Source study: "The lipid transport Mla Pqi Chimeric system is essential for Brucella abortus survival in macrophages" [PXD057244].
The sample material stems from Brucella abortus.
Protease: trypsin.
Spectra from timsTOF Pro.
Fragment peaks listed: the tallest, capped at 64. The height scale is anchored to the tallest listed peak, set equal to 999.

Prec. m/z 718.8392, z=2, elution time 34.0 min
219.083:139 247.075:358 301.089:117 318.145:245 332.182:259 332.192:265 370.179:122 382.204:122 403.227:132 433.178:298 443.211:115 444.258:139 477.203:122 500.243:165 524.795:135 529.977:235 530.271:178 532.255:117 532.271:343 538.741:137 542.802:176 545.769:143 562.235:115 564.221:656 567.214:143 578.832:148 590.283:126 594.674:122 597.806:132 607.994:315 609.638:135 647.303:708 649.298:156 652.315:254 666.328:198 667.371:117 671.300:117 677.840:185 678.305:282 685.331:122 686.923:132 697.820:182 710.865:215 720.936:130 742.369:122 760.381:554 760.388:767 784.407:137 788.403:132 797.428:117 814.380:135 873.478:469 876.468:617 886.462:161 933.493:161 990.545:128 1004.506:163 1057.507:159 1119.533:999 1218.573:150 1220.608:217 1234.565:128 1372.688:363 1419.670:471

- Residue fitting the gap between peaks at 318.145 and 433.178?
  Between the peaks lies a gap of 115.033, matching aspartate (D), for which the residue mass is 115.027.

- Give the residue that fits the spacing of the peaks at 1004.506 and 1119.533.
  The step is 115.027; aspartate (D) has residue mass 115.027 and matches it.

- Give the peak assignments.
  m/z 332.192: y3 +GQK
m/z 403.227: y4 +A
m/z 532.271: y5 +E
m/z 647.303: y6 +D
m/z 760.381: y7 +L
m/z 873.478: y8 +I
m/z 1004.506: y9 +M
m/z 1119.533: y10 +D
m/z 219.083: b2 +AM(ox)
m/z 318.145: b3 +V
m/z 433.178: b4 +D
m/z 564.221: b5 +M
m/z 742.369: y7-H2O

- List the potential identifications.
  AM(ox)VDMILDEAGQK
Certainty: 0.99

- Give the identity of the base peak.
  m/z 1119.533 represents y10, namely the last 10 residues (DMILDEAGQK), charge 1+.

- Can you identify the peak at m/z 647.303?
  m/z 647.303 is assigned as y6, that is, the last 6 residues (DEAGQK), charge 1+.